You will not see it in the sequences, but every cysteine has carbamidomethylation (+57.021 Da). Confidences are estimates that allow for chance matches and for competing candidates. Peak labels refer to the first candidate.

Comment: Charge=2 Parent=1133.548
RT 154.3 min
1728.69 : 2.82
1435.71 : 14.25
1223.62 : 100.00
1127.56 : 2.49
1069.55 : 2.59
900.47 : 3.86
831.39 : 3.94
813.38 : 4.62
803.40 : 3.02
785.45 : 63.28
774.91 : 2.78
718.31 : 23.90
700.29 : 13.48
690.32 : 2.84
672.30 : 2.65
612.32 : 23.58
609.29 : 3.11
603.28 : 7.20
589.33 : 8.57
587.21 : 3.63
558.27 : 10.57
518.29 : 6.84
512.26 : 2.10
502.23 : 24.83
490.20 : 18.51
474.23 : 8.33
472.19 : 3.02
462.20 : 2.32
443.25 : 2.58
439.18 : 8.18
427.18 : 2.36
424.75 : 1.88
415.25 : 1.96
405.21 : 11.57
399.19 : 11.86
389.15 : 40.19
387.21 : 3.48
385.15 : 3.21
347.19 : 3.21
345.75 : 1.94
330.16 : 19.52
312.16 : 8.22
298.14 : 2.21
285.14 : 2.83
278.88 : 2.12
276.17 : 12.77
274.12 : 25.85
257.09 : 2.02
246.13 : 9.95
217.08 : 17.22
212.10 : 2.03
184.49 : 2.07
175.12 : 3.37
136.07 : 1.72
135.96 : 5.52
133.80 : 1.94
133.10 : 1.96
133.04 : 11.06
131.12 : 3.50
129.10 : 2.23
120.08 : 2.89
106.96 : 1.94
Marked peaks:
1223.62  y_11
785.45  y_7
389.15  internal CLD
274.12  internal LC
502.23  internal LCLD
718.31  b_6
612.32  y_11++
330.16  b_3
490.20  b_4
217.08  b_2
1435.71  y_13
700.29  b_6-H2O
276.17  y_2
405.21  y_3
133.04  imm. C(cam)
246.13  internal LC-CO
589.33  y_5
312.16  b_3-H2O
439.18  internal DPPE
603.28  b_5
518.29  y_4
813.38  b_7-H2O
831.39  b_7
900.47  y_8
387.21  y_3-H2O
175.12  y_1
609.29  internal PEDPVA
472.19  b_4-H2O
803.40  a_7
774.91  y_14++
462.20  a_4
Top candidate: SELCLDLPDPPEDPVALETR (confidence 99%)
Mods: only the fixed ones; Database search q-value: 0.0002; Protein match: KN motif and ankyrin repeat domain-containing protein 2 (KANK2, Q63ZY3); Species: Homo sapiens; Order taken from the database: S1-E2, P8-D9, P10-E12, P14-V15

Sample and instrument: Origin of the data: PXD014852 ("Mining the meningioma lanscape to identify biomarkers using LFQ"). This one is from Homo sapiens. Experimental condition: material: brain tumor tissue; clinical group: meningioma. Peptides were generated by digestion with trypsin. Spectra were acquired by HCD fragmentation; the instrument was Q Exactive.